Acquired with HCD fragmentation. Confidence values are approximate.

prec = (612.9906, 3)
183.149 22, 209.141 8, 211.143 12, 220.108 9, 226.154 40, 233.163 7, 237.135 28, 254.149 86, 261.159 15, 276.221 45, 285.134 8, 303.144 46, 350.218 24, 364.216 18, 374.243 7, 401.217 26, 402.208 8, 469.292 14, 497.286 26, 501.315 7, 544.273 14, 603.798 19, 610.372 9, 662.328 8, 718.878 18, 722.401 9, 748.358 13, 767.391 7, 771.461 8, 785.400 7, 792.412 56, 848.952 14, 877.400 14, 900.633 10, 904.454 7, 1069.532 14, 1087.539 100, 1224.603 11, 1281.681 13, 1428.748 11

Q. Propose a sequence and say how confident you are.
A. (carb)-PLFLVHPIEGSTTVFH (prob. 0.99)

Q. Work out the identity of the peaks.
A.
int. PI-CO	183.149
int. VH-CO	209.141
int. PI	211.143
a2	226.154
int. LF-CO	233.163
int. VH	237.135
b2	254.149
int. LF	261.159
y2-H2O	285.134
y2	303.144
int. LVH	350.218
int. LFL	374.243
b3	401.217
y3	402.208
int. FLVH	497.286
y10(2+)	544.273
y11-H2O(2+)	603.798
y13(2+)	718.878
y7	748.358
y14(2+)	792.412
y15(2+)	848.952
y8	877.400
y10-H2O	1069.532
y10	1087.539
y11	1224.603

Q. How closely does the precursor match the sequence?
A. The mass error is -3.8 ppm, as the calculated m/z is 612.9929.